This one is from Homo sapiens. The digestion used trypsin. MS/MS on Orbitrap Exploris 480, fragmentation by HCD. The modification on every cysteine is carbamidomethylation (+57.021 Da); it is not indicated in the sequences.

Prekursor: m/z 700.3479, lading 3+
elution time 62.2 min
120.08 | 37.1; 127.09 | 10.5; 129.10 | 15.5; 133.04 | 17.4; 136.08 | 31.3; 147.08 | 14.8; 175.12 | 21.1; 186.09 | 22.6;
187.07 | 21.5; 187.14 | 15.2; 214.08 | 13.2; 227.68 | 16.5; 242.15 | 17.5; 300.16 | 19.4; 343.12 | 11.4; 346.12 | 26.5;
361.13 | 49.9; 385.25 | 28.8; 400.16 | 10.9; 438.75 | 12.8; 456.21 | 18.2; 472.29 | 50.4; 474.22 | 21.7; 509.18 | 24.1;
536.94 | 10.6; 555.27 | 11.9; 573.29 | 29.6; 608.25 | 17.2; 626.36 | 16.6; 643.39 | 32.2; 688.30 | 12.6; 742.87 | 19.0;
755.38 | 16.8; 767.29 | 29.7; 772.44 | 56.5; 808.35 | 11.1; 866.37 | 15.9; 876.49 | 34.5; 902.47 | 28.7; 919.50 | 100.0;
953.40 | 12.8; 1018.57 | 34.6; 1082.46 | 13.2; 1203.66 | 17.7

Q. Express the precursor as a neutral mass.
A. The neutral mass is 2098.022 Da, from (m/z − 1.00728) × 3.

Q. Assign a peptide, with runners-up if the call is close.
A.
* SSGEIVYCGQVFEK(carb)SPLR (confidence 0.90)

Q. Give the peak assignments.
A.
120.08	imm. F
133.04	imm. C(cam)
136.08	imm. Y
147.08	a2
175.12	y1
186.09	GQ internal
187.07	GE internal
214.08	b3-H2O
300.16	GEI internal
343.12	b4-H2O
346.12	CGQ internal
361.13	b4
385.25	y3
456.21	b5-H2O
472.29	y4
474.22	b5
509.18	YCGQ internal
555.27	b6-H2O
573.29	b6
626.36	y5-NH3
643.39	y5
772.44	y6
902.47	y7-NH3
919.50	y7
953.40	b9
1018.57	y8
1203.66	y10

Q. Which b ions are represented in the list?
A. b4, b5, b6 and b9.

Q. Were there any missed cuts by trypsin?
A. No, none.

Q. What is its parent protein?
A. Large ribosomal subunit protein eL20 (RPL18A, Q02543), residues 57 to 74.